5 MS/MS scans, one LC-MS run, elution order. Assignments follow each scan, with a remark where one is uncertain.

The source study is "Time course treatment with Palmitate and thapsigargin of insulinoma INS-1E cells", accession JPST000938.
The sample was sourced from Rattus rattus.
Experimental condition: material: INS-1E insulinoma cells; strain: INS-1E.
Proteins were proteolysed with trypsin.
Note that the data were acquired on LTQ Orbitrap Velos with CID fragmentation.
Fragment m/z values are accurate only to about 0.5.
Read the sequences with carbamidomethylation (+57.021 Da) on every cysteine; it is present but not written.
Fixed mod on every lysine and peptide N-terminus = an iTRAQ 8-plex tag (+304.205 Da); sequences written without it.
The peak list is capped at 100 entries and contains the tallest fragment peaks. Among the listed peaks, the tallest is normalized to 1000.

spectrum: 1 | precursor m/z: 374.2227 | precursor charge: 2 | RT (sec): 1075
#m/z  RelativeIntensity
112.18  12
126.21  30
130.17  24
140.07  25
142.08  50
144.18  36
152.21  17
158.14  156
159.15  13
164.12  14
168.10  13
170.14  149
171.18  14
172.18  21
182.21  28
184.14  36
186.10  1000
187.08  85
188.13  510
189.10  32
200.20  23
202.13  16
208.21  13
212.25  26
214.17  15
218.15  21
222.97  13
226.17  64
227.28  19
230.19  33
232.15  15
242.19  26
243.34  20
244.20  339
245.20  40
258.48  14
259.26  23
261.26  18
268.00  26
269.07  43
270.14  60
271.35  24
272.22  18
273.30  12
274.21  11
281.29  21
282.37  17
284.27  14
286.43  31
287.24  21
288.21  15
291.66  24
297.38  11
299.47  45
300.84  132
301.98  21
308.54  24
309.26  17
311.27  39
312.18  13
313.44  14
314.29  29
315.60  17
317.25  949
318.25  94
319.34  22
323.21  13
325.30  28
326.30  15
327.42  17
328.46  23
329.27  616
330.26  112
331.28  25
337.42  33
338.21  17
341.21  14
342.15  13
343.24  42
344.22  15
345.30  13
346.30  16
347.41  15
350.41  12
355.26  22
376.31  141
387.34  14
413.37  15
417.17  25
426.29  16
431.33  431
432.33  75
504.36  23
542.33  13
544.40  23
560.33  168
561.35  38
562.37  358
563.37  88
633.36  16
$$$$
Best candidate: none found

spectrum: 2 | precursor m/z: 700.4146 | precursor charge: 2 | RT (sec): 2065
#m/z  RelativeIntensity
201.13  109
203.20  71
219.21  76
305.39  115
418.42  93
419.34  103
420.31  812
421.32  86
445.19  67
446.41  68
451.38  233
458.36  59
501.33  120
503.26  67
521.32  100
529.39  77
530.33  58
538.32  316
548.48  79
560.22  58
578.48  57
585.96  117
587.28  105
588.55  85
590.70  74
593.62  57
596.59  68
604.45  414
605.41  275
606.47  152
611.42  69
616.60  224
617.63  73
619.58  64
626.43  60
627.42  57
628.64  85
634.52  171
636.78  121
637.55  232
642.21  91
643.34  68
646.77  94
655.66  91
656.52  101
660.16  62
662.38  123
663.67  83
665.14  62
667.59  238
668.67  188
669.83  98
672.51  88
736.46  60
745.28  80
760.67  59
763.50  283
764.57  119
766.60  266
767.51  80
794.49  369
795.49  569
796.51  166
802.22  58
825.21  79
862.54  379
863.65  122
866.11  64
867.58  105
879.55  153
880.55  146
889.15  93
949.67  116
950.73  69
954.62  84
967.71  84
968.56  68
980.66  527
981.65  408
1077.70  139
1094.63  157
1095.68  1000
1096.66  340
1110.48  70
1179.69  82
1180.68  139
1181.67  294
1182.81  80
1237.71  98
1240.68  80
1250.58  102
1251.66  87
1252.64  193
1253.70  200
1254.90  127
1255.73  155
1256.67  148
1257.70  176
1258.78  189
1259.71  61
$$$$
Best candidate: DTIEVSK (85%)
Chemical formula: C47[13C]14H106N14[15N]2O20 | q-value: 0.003 | Source protein: Prolow-density lipoprotein receptor-related protein 1 (Lrp1, G3V928)
Identified fragments:
m/z 420.31: b1
m/z 980.66: y6
m/z 981.65: y6 isotope
m/z 862.54: b5
m/z 538.32: y2
m/z 763.50: b4
m/z 766.60: y4
m/z 451.38: y1
m/z 637.55: y3
m/z 634.52: b3
m/z 879.55: y5
m/z 863.65: b5 isotope
m/z 764.57: b4 isotope
m/z 949.67: b6
m/z 521.32: b2
m/z 421.32: b1 isotope
m/z 767.51: y4 isotope
m/z 950.73: b6 isotope
m/z 503.26: b2-H2O

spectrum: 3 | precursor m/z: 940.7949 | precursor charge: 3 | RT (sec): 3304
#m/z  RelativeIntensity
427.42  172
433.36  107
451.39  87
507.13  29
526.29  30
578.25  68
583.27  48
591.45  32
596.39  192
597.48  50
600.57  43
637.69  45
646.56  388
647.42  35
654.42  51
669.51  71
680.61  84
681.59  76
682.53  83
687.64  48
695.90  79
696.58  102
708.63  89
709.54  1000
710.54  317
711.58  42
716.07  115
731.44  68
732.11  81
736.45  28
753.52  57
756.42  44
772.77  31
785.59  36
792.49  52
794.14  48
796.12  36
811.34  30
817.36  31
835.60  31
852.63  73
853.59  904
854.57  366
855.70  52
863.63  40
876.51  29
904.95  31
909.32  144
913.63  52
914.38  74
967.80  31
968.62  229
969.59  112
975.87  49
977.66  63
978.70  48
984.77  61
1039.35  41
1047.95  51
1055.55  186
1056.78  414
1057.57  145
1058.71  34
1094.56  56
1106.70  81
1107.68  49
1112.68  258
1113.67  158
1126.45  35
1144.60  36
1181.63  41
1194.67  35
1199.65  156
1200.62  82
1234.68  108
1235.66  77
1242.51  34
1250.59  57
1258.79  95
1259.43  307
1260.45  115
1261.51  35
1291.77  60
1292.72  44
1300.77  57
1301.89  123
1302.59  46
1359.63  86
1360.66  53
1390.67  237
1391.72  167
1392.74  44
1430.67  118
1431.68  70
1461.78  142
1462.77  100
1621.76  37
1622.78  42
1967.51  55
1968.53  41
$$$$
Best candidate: unassigned

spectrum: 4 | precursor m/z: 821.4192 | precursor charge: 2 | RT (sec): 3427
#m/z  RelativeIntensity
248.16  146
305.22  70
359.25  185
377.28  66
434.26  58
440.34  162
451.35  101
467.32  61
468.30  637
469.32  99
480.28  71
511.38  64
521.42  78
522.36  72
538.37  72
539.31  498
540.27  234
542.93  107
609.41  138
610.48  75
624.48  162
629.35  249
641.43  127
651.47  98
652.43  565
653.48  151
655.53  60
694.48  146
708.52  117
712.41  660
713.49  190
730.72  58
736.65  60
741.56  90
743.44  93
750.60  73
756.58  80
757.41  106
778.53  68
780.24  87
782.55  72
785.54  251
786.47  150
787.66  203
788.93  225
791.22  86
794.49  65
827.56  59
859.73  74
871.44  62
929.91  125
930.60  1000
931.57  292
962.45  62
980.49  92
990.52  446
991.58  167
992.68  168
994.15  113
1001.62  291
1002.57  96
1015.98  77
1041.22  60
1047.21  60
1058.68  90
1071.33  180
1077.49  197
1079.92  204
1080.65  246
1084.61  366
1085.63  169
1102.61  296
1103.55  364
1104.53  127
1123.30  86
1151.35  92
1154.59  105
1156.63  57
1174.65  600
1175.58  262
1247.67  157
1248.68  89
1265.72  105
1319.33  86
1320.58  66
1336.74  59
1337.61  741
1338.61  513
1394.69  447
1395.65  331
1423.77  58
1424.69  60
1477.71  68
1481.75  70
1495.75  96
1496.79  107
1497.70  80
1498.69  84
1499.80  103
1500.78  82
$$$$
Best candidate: no confident match

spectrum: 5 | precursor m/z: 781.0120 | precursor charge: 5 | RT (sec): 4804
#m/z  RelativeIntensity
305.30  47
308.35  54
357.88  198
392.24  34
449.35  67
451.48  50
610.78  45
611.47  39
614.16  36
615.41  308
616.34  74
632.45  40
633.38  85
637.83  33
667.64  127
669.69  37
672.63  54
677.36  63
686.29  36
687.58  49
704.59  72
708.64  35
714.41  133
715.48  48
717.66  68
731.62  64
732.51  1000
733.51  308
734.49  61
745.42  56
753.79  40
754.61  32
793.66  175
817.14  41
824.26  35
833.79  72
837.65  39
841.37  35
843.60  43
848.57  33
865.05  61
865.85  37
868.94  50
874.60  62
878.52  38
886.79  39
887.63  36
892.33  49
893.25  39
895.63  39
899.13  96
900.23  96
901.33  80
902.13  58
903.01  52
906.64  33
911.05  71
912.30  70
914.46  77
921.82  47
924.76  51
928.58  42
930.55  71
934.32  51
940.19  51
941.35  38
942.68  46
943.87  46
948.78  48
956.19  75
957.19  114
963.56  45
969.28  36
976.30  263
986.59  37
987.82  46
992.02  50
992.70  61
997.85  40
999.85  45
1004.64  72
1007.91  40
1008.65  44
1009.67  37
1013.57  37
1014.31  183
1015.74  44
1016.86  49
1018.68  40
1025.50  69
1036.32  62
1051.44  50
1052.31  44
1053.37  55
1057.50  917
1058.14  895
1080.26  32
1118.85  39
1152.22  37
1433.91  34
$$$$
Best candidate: SGPSVPVSVQTKDDVYEAFM(ox)KEM(ox)EGLL (90%)
Chemical formula: C151[13C]21H278N39[15N]3O55S2 | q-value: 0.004 | Source protein: WW domain-binding protein 11 (Wbp11, Q5PQQ2)
Identified fragments:
m/z 732.51: b5
m/z 1057.50: y22³⁺
m/z 615.41: b4-H2O
m/z 733.51: b5 isotope
m/z 714.41: b5-H2O
m/z 957.19: y19-H2O³⁺ or y19-NH3³⁺
m/z 899.13: y12²⁺
m/z 633.38: b4
m/z 616.34: b4-H2O isotope
m/z 449.35: b2
m/z 715.48: b5-H2O isotope
m/z 928.58: b7
m/z 392.24: b1